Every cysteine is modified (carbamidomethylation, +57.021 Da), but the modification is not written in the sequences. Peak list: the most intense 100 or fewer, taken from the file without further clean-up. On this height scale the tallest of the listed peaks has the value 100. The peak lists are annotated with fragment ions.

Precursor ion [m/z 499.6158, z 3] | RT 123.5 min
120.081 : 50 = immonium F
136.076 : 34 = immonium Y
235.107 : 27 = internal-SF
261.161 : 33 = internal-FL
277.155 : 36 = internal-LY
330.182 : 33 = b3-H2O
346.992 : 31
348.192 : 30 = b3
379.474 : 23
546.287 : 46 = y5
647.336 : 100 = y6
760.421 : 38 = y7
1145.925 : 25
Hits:
1. LSFLYLITGNLDK - strong, 90%
Elemental formula: C71H113N15O20; Calculated monoisotopic mass: 1495.8286 Da; Bond coverage: 4 of 12; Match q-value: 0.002; Protein's organism: Trichoplusia ni; Neutral mass: 1495.826 Da; Stretches of unproven order: L1-F3, L4-L6, G9-K13

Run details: Sample origin: Trichoplusia ni. The sample: strain: High Five cells; material: purified recombinant human UBR4/KCMF1/CALM1 complex with copurified insect proteins; extract: HisTrap affinity and size-exclusion purification. The digesting enzyme was trypsin. How were the spectra acquired? On Orbitrap Exploris 480, using HCD.